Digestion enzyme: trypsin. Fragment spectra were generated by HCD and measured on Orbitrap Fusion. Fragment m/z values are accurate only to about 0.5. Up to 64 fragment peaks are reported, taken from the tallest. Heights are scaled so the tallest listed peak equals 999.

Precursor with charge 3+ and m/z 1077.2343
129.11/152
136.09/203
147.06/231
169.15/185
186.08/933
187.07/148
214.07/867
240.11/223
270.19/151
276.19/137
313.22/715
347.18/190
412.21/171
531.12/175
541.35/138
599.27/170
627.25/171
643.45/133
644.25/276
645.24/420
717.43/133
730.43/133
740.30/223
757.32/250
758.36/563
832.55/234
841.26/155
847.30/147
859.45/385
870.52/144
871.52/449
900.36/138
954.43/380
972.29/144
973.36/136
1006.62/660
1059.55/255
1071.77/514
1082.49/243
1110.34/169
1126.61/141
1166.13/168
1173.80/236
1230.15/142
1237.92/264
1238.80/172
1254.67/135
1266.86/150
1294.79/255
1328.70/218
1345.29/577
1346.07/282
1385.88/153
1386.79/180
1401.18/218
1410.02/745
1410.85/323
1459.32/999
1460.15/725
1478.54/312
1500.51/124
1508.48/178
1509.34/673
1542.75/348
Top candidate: NVVVETLEQLGIRDMVFTREPGGTQLAEK
Confidence: 0.99
Mods: none
Formula: C140H233N39O46S
Calculated monoisotopic mass: 3228.6813 Da
Precursor mass error: -0.1 ppm
Explained intensity: 43%
Measured neutral mass: 3228.681 Da
Assigned peaks: 147.06 = y1+, 276.19 = y2+, 347.18 = y3+, 900.36 = y9+, 832.55 = y15++, 740.30 = y20+++, 1173.80 = y21++, 1294.79 = y23++, 1345.29 = y24++, 1410.02 = y25++, 1459.32 = y26++, 1006.62 = y27+++, 214.07 = b2+, 313.22 = b3+, 412.21 = b4+, 541.35 = b5+, 1385.88 = b25++, 1542.75 = b28++, 129.11 = y1-H2O+, 186.08 = a2+, 717.43 = y13++ or b13-H2O++